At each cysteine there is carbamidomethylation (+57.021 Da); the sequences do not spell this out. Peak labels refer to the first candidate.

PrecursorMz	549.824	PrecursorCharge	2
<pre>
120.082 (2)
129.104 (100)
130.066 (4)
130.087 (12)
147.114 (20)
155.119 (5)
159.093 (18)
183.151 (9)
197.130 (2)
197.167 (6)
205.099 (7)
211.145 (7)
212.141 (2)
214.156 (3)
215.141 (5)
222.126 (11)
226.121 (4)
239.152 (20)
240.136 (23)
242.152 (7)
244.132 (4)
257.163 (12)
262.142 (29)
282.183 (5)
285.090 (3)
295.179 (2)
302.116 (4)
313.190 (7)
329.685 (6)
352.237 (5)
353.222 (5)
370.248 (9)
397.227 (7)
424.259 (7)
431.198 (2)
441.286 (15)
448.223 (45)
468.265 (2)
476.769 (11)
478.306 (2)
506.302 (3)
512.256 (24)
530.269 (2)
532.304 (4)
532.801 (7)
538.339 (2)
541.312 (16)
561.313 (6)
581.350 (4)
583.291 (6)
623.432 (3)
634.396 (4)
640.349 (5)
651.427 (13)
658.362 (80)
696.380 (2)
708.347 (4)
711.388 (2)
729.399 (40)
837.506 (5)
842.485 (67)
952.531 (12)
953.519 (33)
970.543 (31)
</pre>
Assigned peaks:
m/z 147.114: y1
m/z 262.142: y2
m/z 448.223: y3
m/z 561.313: y4
m/z 658.362: y5
m/z 329.685: y5 2+
m/z 729.399: y6
m/z 842.485: y7
m/z 970.543: y8
m/z 257.163: b2
m/z 370.248: b3
m/z 441.286: b4
m/z 538.339: b5
m/z 651.427: b6
m/z 837.506: b7
m/z 952.531: b8
m/z 476.769: b8 2+
m/z 129.104: y1-H2O
m/z 130.087: y1-NH3
m/z 244.132: y2-H2O
m/z 431.198: y3-NH3
m/z 640.349: y5-H2O
m/z 711.388: y6-H2O
m/z 953.519: y8-NH3
m/z 239.152: b2-H2O
m/z 240.136: b2-NH3
m/z 352.237: b3-H2O
m/z 353.222: b3-NH3
m/z 424.259: b4-NH3
m/z 212.141: b4-H2O 2+
m/z 634.396: b6-NH3
m/z 623.432: a6
m/z 541.312: prec-NH3 2+
m/z 183.151: int PI-CO
m/z 211.145: int PI
m/z 214.156: int QL-CO
m/z 242.152: int QL
m/z 282.183: int LAP
m/z 302.116: int WD
m/z 313.190: int QLA
m/z 397.227: int PIW
m/z 468.265: int APIW
m/z 512.256: int PIWD
m/z 159.093: Imm-W
Top hit: KQLAPIWDK, 0.99
Modifications: none | Calculated monoisotopic mass: 1097.6233 Da | Matched intensity: 90% | Species: Homo sapiens | Measured neutral mass: 1097.633 Da | Order not fixed by the main ion series: none

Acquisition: The sample analysed here came from Homo sapiens. Spectra were acquired by HCD fragmentation.